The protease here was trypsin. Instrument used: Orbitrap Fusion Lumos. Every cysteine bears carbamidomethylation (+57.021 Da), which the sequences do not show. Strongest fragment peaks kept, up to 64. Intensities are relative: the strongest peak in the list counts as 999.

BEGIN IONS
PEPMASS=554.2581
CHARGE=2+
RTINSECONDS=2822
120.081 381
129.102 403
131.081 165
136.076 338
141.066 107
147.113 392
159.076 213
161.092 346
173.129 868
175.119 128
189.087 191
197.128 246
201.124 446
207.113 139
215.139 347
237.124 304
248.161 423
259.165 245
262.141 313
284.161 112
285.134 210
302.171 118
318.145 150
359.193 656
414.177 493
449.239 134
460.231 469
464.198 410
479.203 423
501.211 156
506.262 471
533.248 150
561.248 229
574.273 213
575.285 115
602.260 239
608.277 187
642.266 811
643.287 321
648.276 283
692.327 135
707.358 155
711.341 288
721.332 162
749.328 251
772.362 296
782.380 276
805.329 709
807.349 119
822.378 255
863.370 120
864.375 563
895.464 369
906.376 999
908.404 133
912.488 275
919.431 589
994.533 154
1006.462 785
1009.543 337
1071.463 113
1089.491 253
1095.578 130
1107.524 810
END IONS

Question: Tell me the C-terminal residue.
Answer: It is lysine (K).

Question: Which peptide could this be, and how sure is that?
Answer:
  TSFEHFPDK (confident, 99%)

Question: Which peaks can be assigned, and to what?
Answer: F immonium 120.081 | y1-H2O 129.102 | y1 147.113 | a2 161.092 | b2 189.087 | y2 262.141 | b3-H2O 318.145 | y3 359.193 | internal FEH 414.177 | internal SFEH 501.211 | y4 506.262 | internal FEHF 561.248 | b5 602.260 | a6 721.332 | b6 749.328 | y6 772.362 | y7 919.431 | y8 1006.462
Looks chimeric with: ASGNYATVIAHNPDTK, 3+, precursor 553.61. Ions: b2 159.076 | y2 248.161 | y6 711.341 | y7 782.380 | y8 895.464 | y9 994.533 | y10 1095.578